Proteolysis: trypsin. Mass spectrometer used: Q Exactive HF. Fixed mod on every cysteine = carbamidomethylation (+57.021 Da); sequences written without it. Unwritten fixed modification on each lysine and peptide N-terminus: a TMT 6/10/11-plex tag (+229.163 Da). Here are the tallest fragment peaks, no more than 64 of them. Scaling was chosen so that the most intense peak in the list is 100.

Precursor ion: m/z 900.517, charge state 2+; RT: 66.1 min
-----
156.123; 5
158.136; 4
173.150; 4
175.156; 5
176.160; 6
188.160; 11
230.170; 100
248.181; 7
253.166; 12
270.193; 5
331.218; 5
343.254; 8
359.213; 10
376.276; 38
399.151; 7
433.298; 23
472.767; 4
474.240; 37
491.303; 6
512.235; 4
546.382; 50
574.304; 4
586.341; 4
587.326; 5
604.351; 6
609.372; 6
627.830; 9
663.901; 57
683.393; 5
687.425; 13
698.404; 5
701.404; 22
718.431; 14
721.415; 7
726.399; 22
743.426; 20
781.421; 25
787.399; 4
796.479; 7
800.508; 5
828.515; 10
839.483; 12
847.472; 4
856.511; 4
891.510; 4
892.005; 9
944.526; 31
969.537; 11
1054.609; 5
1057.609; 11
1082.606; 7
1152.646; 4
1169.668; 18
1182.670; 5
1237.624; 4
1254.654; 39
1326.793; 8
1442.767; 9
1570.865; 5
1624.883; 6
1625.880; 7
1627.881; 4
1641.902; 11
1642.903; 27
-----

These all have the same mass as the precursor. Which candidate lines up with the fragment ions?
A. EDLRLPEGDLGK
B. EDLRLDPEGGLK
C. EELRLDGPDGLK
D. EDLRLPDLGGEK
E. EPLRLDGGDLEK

Result: A, EDLRLPEGDLGK. Count the b and y ions that match: 19 for A, 15 for B, 6 for C, 13 for D and 4 for E.

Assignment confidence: firm, 99%
Interpreted peaks:
376.276 → y1
433.298 → y2
546.382 → y3
718.431 → y5
847.472 → y6
944.526 → y7
472.767 → y7^2
1057.609 → y8
1326.793 → y10
663.901 → y10^2
721.415 → y11^2
359.213 → b1
474.240 → b2
587.326 → b3
743.426 → b4
856.511 → b5
1082.606 → b7
1254.654 → b9
627.830 → b9^2
701.404 → y5-NH3
726.399 → b4-NH3
839.483 → b5-NH3
1237.624 → b9-NH3
331.218 → a1
828.515 → a5
1054.609 → a7
891.510 → prec-H2O^2
892.005 → prec-NH3^2
270.193 → internal-LR
399.151 → internal-PEGD
512.235 → internal-PEGDL
230.170 → intact tag